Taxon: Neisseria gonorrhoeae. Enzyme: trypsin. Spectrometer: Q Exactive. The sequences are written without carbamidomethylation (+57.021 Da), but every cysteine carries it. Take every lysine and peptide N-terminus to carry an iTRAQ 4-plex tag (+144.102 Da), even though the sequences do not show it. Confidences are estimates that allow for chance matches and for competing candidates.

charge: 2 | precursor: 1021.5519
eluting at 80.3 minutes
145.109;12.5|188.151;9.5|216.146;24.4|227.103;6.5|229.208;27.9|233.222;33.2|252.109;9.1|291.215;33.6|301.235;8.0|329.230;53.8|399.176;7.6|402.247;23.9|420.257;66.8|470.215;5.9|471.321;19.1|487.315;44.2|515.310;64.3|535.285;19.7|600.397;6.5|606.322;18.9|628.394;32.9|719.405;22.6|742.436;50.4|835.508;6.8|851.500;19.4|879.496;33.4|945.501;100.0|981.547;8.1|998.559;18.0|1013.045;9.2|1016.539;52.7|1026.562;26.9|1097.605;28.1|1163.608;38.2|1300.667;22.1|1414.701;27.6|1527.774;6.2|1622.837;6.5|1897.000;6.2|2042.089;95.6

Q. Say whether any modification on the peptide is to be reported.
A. Modifications to report: none.

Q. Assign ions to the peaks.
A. 291.215: y1 +K; 420.257: y2 +E; 535.285: y3 +D; 606.322: y4 +A; 719.405: y5 +L; 945.501: y7 +PE; 1016.539: y8 +A; 1163.608: y9 +F; 1300.667: y10 +H; 1414.701: y11 +N; 216.146: b1 +A; 329.230: b2 +L; 515.310: b3 +W; 628.394: b4 +I; 742.436: b5 +N; 879.496: b6 +H; 1026.562: b7 +F; 1097.605: b8 +A; 1622.837: b13; 402.247: y2-H2O; 188.151: a1; 301.235: a2; 487.315: a3; 600.397: a4; 851.500: a6; 1013.045: precursor-NH3++; 2042.089: precursor; 227.103: int. PE; 252.109: int. NH; 399.176: int. NHF; 470.215: int. NHFA; 145.109: intact tag

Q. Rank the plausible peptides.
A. ALWINHFAPELADEK
Conf.: secure

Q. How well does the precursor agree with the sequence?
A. The theoretical value, m/z 1021.5511, yields a relative error of +0.8 ppm.

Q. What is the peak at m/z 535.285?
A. You are looking at y3 at m/z 535.285, which corresponds to the last 3 residues (DEK), charge 1+.

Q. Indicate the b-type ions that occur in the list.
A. b1, b2, b3, b4, b5, b6, b7, b8 and b13.